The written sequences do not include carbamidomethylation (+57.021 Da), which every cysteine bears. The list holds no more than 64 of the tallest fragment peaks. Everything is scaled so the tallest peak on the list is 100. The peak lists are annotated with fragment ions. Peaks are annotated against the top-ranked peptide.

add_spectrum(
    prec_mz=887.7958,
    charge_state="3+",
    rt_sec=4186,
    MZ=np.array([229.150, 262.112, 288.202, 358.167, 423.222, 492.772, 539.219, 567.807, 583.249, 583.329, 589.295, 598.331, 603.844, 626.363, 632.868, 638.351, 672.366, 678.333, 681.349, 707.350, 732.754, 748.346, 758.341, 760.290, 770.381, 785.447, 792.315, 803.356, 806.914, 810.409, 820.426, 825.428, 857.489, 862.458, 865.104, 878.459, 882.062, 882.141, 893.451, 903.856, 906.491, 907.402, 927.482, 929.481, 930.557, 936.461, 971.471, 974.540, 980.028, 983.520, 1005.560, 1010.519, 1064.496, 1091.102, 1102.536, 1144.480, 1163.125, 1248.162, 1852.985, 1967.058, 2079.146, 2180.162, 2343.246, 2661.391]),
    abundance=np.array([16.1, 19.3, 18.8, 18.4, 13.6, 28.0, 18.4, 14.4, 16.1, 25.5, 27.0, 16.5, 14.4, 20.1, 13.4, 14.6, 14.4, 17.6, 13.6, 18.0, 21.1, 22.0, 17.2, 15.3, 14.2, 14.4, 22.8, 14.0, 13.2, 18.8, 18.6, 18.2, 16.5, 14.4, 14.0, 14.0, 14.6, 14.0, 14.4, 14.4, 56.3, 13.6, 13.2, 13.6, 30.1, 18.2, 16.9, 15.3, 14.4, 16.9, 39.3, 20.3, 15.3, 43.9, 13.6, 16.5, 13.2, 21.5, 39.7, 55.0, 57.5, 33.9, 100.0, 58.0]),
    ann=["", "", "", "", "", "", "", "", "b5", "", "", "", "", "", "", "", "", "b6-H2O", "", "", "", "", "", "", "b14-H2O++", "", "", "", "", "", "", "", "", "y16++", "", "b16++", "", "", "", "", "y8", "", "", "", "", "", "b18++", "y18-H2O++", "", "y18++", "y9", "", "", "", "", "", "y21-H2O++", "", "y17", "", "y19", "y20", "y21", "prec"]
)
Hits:
1. NGFYTLIEFKGEGTVVADLELAFK, 0.90
Mass error: -3.1 ppm
Matched intensity: 37%
Bond coverage: 9 of 23
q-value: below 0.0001
From protein: Small ribosomal subunit protein bS6 (rpsF, A0A3M7L809)
Protein's organism: Chryseobacterium nematophagum

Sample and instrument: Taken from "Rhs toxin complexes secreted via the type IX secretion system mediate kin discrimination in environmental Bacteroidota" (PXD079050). The analysed material came from Chryseobacterium nematophagum. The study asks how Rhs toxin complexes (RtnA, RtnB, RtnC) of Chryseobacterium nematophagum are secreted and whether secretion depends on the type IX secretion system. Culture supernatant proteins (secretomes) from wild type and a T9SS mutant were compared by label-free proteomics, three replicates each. Experimental condition: material: culture supernatant (secreted proteins); time: overnight culture; extract: TCA precipitation. enzyme=trypsin. The peptides were measured on timsTOF HT.